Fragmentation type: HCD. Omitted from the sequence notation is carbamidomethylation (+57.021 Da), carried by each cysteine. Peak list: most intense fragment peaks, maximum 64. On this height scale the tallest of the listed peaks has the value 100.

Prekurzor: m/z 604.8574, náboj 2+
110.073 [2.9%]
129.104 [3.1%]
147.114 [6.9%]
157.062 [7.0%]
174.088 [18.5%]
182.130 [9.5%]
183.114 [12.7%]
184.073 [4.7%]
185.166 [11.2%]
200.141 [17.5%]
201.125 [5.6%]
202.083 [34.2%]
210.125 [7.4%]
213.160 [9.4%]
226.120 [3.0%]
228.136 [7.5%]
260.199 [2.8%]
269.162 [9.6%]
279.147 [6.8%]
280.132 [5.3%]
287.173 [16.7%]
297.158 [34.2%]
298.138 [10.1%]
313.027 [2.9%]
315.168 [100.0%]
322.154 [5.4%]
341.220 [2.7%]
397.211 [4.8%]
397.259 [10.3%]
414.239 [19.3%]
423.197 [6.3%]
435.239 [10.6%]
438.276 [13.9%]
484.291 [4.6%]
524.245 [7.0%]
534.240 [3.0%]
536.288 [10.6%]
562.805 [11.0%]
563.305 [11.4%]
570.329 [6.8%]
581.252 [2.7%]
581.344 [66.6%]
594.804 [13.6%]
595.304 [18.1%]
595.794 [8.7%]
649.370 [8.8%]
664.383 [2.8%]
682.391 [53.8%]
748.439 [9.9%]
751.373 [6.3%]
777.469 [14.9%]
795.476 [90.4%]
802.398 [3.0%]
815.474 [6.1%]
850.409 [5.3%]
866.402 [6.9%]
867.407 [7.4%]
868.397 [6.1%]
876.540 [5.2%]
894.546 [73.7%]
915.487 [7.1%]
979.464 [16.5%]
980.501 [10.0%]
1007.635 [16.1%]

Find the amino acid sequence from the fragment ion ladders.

The uncharged mass of the precursor at m/z 604.8574 (2+) is 1207.700 Da.

y ladder, read from the C-terminal end, beginning with water plus a proton (19.018):
y1 147.114: +128.096 = K
y2 260.199: +113.085 = L/I
y3 397.259: +137.060 = H
y4 484.291: +87.032 = S
y5 581.344: +97.053 = P
y6 682.391: +101.047 = T
y7 795.476: +113.085 = L/I
y8 894.546: +99.070 = V
y9 1007.635: +113.089 = L/I
Whole peptide (MH+) minus the last y ion: 201.07 = a gap that fits N + S (order open)

b-ion series, N-terminus onward, starting at 1.007 (a proton):
b2 202.083: +201.076 = a gap that fits N + S (order open)
b3 315.168: +113.085 = L/I
b4 414.239: +99.071 = V

What the steps support is <201.076>LVLTPSHLK; they leave the rest open. I and L are not distinguished.

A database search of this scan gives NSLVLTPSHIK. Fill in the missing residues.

Gap 201.076 -> NS (201.075)
Its calculated mass is 1207.692 Da, and the precursor gives 1207.700.

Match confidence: high
Matched peaks:
* 110.073 = imm H
* 129.104 = y1-H2O
* 147.114 = y1
* 174.088 = a2
* 183.114 = internal SL-H2O
* 184.073 = b2-H2O
* 185.166 = internal LV-CO
* 201.125 = internal SL
* 202.083 = b2
* 213.160 = internal LV
* 260.199 = y2
* 287.173 = a3
* 297.158 = b3-H2O
* 298.138 = b3-NH3
* 315.168 = b3
* 322.154 = internal PSH
* 397.211 = b4-NH3
* 397.259 = y3
* 414.239 = b4
* 435.239 = internal PSHI
* 484.291 = y4
* 581.344 = y5
* 664.383 = y6-H2O
* 682.391 = y6
* 777.469 = y7-H2O
* 795.476 = y7
* 876.540 = y8-H2O
* 894.546 = y8
* 1007.635 = y9